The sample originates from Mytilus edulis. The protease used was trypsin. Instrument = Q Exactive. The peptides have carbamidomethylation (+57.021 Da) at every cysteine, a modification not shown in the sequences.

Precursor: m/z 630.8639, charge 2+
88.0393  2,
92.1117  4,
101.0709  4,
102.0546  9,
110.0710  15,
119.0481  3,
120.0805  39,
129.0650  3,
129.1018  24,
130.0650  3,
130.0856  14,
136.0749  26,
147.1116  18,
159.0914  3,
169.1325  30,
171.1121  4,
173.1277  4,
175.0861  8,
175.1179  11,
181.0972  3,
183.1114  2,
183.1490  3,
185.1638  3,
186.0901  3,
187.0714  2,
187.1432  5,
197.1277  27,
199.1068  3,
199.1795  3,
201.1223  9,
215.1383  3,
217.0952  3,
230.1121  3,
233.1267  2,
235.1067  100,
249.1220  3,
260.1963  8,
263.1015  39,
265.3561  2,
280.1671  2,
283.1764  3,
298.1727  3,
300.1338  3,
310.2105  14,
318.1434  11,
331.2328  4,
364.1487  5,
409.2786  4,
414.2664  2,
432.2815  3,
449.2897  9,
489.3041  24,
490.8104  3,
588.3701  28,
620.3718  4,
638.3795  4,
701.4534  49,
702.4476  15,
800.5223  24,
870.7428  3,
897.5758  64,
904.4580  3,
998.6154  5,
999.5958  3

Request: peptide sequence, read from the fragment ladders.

The neutral mass calculated from the precursor m/z 630.8639 and charge 2+ is 1259.713 Da.

y series from the C-terminal end, starting value H2O + H+ (19.018):
y1 147.1116: +128.0938 = K
y2 260.1963: +113.0847 = L/I
y3 331.2328: +71.0365 = A
y4 432.2815: +101.0487 = T
y5 489.3041: +57.0226 = G
y6 588.3701: +99.0660 = V
y7 701.4534: +113.0833 = L/I
y8 800.5223: +99.0689 = V
y9 897.5758: +97.0535 = P
y10 998.6154: +101.0396 = T
The last y ion falls 262.11 short of MH+, which corresponds to maybe D + F; order not shown

b ions read from the N-terminal end; the starting point is a proton (1.007):
b2 263.1015: +262.0942 = maybe D + F, or M + M; order not shown
b3 364.1487: +101.0472 = T

The steps fix {262.0942}TPVLVGTALK, where a mass stands for residues that they leave open. L stands for leucine or isoleucine, which have the same mass.

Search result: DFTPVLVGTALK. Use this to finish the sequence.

262.0942: DF, 262.095 by calculation
Its calculated mass is 1259.713 Da, and the precursor gives 1259.713.

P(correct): 99%
Ions assigned: {"a1": 88.0393, "immonium F": 120.0805, "y1-H2O": 129.1018, "y1-NH3": 130.0856, "y1": 147.1116, "internal PV-CO": 169.1325, "internal TP-CO": 171.1121, "internal TP-H2O": 181.0972, "internal PV": 197.1277, "internal TP": 199.1068, "internal GTA": 230.1121, "a2": 235.1067, "internal FT": 249.1220, "y2": 260.1963, "b2": 263.1015, "internal TPV-H2O": 280.1671, "internal TPV": 298.1727, "internal PVL": 310.2105, "y3": 331.2328, "b3": 364.1487, "internal PVLV": 409.2786, "y4-H2O": 414.2664, "y4": 432.2815, "y9^2+": 449.2897, "y5": 489.3041, "y10-H2O^2+": 490.8104, "y6": 588.3701, "y7": 701.4534, "y8": 800.5223, "y9": 897.5758, "y10": 998.6154}